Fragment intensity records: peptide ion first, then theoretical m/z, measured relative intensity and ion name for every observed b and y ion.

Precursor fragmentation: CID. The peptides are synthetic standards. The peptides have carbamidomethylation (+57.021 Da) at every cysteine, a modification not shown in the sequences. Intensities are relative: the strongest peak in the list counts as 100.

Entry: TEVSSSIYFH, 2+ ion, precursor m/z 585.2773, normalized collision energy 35
231.098 [66] "b2"
303.145 [7] "y2"
330.166 [27] "b3"
417.198 [12] "b4"
420.698 [1] "y7^2"
466.208 [31] "y3"
470.232 [9] "y8^2"
504.230 [9] "b5"
534.753 [5] "y9^2"
579.293 [9] "y4"
666.325 [37] "y5"
704.346 [22] "b7"
753.357 [34] "y6"
840.389 [78] "y7"
867.409 [2] "b8"
939.457 [100] "y8"
1014.478 [2] "b9"

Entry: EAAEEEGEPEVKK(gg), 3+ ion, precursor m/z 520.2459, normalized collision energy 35
195.129 [1] "y2^2"
201.087 [6] "b2"
261.156 [2] "y1"
357.711 [100] "y5^2"
389.251 [4] "y2"
422.232 [3] "y6^2"
450.743 [30] "y7^2"
488.319 [4] "y3"
579.786 [51] "y9^2"
617.362 [1] "y4"
644.307 [9] "y10^2"
659.252 [2] "b6"
679.825 [5] "y11^2"
714.414 [16] "y5"
715.344 [5] "y12^2"
716.273 [2] "b7"
845.316 [7] "b8"

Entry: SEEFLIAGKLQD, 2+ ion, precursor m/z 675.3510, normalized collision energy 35
217.082 [1] "b2"
262.103 [5] "y2"
346.124 [3] "b3"
375.187 [6] "y3"
488.261 [3] "b9^2"
493.193 [6] "b4"
503.282 [12] "y4"
544.803 [12] "b10^2"
560.304 [65] "y5"
567.314 [3] "y10^2"
606.277 [23] "b5"
608.832 [100] "b11^2"
631.341 [56] "y6"
631.835 [15] "y11^2"
719.361 [30] "b6"
744.425 [32] "y7"
790.398 [42] "b7"
847.420 [10] "b8"
857.509 [8] "y8"
975.515 [20] "b9"
1004.578 [4] "y9"
1088.599 [25] "b10"
1133.620 [1] "y10"

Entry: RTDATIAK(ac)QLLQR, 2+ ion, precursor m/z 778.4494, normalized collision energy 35
258.156 [3] "b2"
303.178 [2] "y2"
373.183 [40] "b3"
416.262 [2] "y3"
444.220 [4] "b4"
450.251 [2] "b8^2"
506.319 [1] "y8^2"
529.346 [6] "y4"
545.268 [5] "b5"
570.822 [8] "b10^2"
627.364 [1] "b11^2"
657.404 [3] "y5"
658.352 [9] "b6"
729.389 [12] "b7"
827.510 [5] "y6"
898.547 [13] "y7"
899.495 [13] "b8"
1011.631 [9] "y8"
1027.553 [13] "b9"
1112.679 [17] "y9"
1140.637 [15] "b10"
1183.716 [100] "y10"
1253.721 [13] "b11"
1298.743 [10] "y11"
1381.780 [20] "b12"
1399.790 [16] "y12"

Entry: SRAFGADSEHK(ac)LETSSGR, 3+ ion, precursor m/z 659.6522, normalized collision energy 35
232.140 [2] "y2"
244.140 [3] "b2"
260.137 [2] "b5^2"
315.178 [2] "b3"
319.172 [9] "y3"
353.169 [1] "b7^2"
396.685 [3] "b8^2"
406.204 [12] "y4"
460.246 [4] "y8^2"
461.207 [2] "b9^2"
462.246 [3] "b4"
507.252 [38] "y5"
519.267 [3] "b5"
528.775 [52] "y9^2"
529.736 [41] "b10^2"
590.305 [3] "b6"
593.297 [19] "y10^2"
614.789 [67] "b11^2"
636.295 [100] "y6"
671.331 [27] "b12^2"
694.326 [3] "y12^2"
705.331 [52] "b7"
735.852 [42] "b13^2"
749.379 [97] "y7"
758.355 [4] "y14^2"
786.376 [7] "b14^2"
792.363 [5] "b8"
829.892 [3] "b15^2"
831.890 [4] "y15^2"
867.408 [20] "y16^2"
873.408 [2] "b16^2"
901.919 [4] "b17^2"
919.484 [43] "y8"
921.406 [39] "b9"
1056.543 [8] "y9"
1058.465 [13] "b10"
1185.586 [1] "y10"

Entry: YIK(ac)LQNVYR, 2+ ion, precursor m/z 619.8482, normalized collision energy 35
175.119 [1] "y1"
277.155 [14] "b2"
338.182 [32] "y2"
437.251 [10] "y3"
447.260 [76] "b3"
481.775 [73] "y7^2"
538.317 [7] "y8^2"
551.294 [36] "y4"
560.344 [26] "b4"
679.352 [60] "y5"
688.403 [11] "b5"
792.436 [100] "y6"
802.446 [4] "b6"
901.514 [20] "b7"
962.542 [81] "y7"
1064.578 [9] "b8"

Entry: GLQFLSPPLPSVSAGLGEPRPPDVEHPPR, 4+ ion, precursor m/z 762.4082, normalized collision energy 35
446.240 [1] "b4"
559.324 [6] "b5"
646.356 [10] "b6"
698.696 [3] "y20^3"
734.394 [1] "y6"
741.876 [3] "y13^2"
801.092 [100] "y23^3"
826.929 [2] "y15^2"
830.103 [36] "y24^3"
867.798 [4] "y25^3"
905.963 [1] "y17^2"
916.820 [5] "y26^3"
1047.540 [3] "y20^2"

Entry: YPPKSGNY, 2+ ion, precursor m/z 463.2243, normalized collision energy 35
182.081 [1] "y1"
261.123 [34] "b2"
333.166 [10] "y6^2"
372.687 [3] "b7^2"
381.693 [32] "y7^2"
440.178 [10] "y4"
568.273 [4] "y5"
630.325 [1] "b6"
665.325 [100] "y6"
744.367 [1] "b7"
762.378 [3] "y7"

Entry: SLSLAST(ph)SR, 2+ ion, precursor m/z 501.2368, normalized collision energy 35
175.119 [14] "y1"
201.123 [42] "b2"
262.151 [17] "y2"
288.155 [16] "b3"
301.121 [1] "y5^2"
357.663 [4] "y6^2"
401.239 [52] "b4"
443.165 [56] "y3"
457.721 [19] "y8^2"
472.277 [34] "b5"
530.197 [64] "y4"
559.309 [6] "b6"
601.234 [78] "y5"
714.318 [25] "y6"
740.323 [10] "b7"
801.350 [100] "y7"
827.355 [3] "b8"

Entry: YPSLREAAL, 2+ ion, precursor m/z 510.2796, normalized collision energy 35
203.139 [7] "y2"
261.123 [22] "b2"
348.155 [3] "b3"
380.222 [5] "y7^2"
403.219 [2] "y4"
409.214 [7] "b7^2"
428.748 [100] "y8^2"
444.732 [40] "b8^2"
461.239 [2] "b4"
559.320 [8] "y5"
617.341 [3] "b5"
672.404 [7] "y6"
746.383 [2] "b6"
759.436 [56] "y7"
817.420 [15] "b7"
856.489 [11] "y8"
888.457 [17] "b8"

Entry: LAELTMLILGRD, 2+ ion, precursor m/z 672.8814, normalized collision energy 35
290.146 [3] "y2"
314.171 [2] "b3"
347.167 [18] "y3"
427.255 [3] "b4"
460.251 [15] "y4"
528.303 [4] "b5"
573.336 [11] "y5"
580.821 [1] "y10^2"
606.363 [100] "b11^2"
616.339 [1] "y11^2"
659.343 [3] "b6"
686.420 [7] "y6"
772.427 [8] "b7"
817.460 [5] "y7"
885.511 [13] "b8"
918.508 [6] "y8"
998.595 [18] "b9"
1031.592 [1] "y9"
1055.617 [5] "b10"
1160.634 [1] "y10"

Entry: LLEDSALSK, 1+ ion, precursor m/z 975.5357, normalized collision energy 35
347.229 [25] "y3"
356.218 [7] "b3"
418.266 [20] "y4"
471.245 [42] "b4"
505.298 [100] "y5"
558.277 [11] "b5"
620.325 [60] "y6"
629.314 [75] "b6"
742.398 [44] "b7"
749.368 [48] "y7"
829.430 [38] "b8"
862.452 [9] "y8"

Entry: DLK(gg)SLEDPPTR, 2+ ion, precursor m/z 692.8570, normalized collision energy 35
373.219 [2] "y3"
470.272 [100] "y4"
471.256 [36] "b3"
558.288 [4] "b4"
578.801 [17] "y9^2"
585.299 [9] "y5"
635.344 [10] "y10^2"
671.372 [8] "b5"
714.342 [7] "y6"
800.415 [9] "b6"
827.426 [7] "y7"
914.458 [30] "y8"
915.442 [59] "b7"
1210.595 [2] "b10"

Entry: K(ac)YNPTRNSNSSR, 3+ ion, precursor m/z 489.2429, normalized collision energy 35
334.176 [14] "b2"
349.183 [2] "y3"
401.714 [3] "b6^2"
410.705 [2] "y7^2"
448.219 [13] "b3"
458.735 [2] "b7^2"
461.228 [2] "y8^2"
463.226 [4] "y4"
502.251 [3] "b8^2"
509.755 [40] "y9^2"
550.258 [3] "y5"
559.273 [6] "b9^2"
566.776 [100] "y10^2"
648.308 [21] "y11^2"
664.301 [3] "y6"